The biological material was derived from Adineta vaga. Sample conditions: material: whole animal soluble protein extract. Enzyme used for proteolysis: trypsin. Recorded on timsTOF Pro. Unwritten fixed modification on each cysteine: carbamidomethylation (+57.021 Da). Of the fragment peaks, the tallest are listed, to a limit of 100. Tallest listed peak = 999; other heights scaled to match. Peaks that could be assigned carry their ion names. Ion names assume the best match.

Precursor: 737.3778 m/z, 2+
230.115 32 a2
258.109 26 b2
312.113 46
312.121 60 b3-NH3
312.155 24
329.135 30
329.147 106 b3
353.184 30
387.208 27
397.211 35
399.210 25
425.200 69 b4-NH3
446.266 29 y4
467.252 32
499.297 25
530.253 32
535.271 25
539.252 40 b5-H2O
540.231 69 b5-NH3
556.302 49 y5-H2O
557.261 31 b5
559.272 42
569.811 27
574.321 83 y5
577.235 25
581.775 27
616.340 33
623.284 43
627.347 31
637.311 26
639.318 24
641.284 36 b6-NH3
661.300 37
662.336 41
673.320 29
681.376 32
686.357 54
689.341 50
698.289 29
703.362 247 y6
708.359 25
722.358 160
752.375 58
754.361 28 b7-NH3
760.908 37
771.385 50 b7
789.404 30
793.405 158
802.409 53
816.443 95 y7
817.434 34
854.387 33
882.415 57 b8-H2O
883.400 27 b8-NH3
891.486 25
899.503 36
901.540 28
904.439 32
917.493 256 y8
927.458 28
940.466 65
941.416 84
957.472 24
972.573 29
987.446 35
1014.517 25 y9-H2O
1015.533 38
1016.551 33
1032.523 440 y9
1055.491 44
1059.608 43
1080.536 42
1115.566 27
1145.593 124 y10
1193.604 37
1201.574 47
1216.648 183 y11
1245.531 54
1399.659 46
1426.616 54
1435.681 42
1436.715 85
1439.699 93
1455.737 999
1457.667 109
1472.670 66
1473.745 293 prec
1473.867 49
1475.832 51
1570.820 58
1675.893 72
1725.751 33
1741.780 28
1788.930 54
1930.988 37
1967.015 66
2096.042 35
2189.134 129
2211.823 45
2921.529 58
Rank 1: QEALDTIEQLADK (firm, 99%)
Elemental formula: C62H104N16O25
Observed mass: 1472.741 Da
Residues the ladder does not order: Q1-E2, L10-K13